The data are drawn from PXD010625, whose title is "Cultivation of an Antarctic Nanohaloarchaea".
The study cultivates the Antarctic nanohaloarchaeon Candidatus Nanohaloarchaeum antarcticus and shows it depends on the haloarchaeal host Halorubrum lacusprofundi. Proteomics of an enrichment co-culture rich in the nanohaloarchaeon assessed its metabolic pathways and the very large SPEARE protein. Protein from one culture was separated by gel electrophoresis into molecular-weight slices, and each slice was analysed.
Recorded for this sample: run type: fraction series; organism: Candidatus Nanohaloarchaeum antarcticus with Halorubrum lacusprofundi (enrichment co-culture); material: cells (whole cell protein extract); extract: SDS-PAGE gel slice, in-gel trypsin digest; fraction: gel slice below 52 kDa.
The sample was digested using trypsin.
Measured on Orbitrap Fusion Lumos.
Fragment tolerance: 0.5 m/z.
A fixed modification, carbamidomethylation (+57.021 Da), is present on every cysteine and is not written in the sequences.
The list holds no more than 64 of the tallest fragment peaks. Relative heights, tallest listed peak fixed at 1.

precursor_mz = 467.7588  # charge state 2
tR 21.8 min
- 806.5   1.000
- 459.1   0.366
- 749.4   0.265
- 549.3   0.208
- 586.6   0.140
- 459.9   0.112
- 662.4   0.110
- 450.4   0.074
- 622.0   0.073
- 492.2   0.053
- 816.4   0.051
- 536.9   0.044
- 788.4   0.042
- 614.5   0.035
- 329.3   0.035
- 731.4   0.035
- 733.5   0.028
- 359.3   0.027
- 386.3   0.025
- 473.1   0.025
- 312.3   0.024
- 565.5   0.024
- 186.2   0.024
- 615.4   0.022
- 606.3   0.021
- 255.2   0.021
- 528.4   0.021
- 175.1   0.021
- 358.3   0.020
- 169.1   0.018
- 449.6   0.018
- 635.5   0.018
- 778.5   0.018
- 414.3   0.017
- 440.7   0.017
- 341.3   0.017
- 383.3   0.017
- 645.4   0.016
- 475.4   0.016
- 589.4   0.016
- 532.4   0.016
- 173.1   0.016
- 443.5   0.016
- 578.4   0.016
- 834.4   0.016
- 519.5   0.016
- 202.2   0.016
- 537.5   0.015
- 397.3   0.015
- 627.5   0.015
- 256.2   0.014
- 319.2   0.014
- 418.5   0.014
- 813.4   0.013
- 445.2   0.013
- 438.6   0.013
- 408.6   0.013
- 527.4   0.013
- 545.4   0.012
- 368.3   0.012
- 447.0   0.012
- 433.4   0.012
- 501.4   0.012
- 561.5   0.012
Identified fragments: {"175.1": "y_1", "329.3": "y_3", "492.2": "y_4", "549.3": "y_5", "662.4": "y_6", "749.4": "y_7", "806.5": "y_8", "186.2": "b_2", "386.3": "b_4", "606.3": "b_6", "312.3": "y_3-17", "731.4": "y_7-18", "788.4": "y_8-18", "459.1": "precursor-18^2"}
Possible peptides:
1. KGSLGYGPR (prob. 99%)
Mods: none
Elemental formula: C41H67N13O12
Monoisotopic mass: 933.5032 Da
Precursor mass error: -0.2 ppm
Explained intensity: 64%
Bonds covered: 7 of 8
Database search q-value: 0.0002
Observed mass: 933.503 Da
Residues whose order the peaks leave open: G7-P8